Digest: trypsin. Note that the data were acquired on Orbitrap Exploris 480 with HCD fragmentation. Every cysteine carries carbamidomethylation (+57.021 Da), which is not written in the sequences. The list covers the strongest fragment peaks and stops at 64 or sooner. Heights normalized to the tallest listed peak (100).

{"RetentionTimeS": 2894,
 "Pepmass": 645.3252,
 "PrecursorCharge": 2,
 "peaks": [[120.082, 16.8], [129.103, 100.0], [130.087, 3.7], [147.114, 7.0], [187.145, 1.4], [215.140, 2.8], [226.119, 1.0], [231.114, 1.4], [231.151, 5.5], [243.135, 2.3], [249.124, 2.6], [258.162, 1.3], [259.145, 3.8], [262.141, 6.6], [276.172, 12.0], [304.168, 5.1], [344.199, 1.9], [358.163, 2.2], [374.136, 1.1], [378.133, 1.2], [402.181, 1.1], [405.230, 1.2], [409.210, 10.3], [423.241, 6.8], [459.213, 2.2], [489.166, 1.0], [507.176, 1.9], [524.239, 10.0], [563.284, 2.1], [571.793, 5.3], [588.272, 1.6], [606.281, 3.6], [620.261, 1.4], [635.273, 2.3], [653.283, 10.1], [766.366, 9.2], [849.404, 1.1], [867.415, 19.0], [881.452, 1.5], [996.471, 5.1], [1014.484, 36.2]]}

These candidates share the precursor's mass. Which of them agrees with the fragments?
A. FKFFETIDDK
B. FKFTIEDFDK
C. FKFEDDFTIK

Candidate B: FKFTIEDFDK. Per candidate, the matched b and y ions number 7 for A, 12 for B and 6 for C.

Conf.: 99%
Ions assigned:
y1	147.114
y2	262.141
y3	409.210
y4	524.239
y5	653.283
y6	766.366
y7	867.415
y8	1014.484
y9^2	571.793
b2	276.172
b3	423.241
b7	881.452
y1-18	129.103
y1-17	130.087
y5-18	635.273
y7-18	849.404
y8-18	996.471
y9-17^2	563.284
b2-18	258.162
b2-17	259.145
b3-18	405.230
TI-28 internal	187.145
TI internal	215.140
FT-18 internal	231.114
IE internal	243.135
FT internal	249.124
IED internal	358.163
DFD internal	378.133
TIED internal	459.213
EDFD internal	507.176
imm. F	120.082